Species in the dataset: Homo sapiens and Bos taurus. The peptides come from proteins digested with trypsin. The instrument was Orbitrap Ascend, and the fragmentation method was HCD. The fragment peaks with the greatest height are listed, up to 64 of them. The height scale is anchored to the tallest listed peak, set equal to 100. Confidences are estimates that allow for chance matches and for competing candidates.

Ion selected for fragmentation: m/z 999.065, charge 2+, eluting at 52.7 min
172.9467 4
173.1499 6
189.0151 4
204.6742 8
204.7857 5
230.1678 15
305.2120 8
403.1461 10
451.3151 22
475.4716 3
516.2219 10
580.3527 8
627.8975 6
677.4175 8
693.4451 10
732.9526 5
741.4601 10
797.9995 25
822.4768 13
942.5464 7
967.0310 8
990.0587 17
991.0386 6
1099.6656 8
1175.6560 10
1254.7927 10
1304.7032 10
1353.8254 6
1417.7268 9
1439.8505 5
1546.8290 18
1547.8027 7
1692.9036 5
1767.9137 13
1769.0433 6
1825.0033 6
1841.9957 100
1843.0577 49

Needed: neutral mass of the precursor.
1996.115 Da; that is (m/z − 1.00728) times 2.

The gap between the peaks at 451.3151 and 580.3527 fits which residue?
Gap of 129.0376 observed, consistent with residue mass 129.0426 for glutamate (E).

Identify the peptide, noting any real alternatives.
(+42.01)-ASSDIQVK(+304.21)ELEK(+304.21) (confident, 99%)

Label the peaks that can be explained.
whole tag (305.2120), b4 (403.1461), y1 (451.3151), b5 (516.2219), y2 (580.3527), y3 (693.4451), y7-NH3++ (732.9526), y7++ (741.4601), y8++ (797.9995), y4 (822.4768), y11++ (942.5464), prec-H2O++ (990.0587), b8 (1175.6560), y5 (1254.7927), b9 (1304.7032), b11 (1546.8290)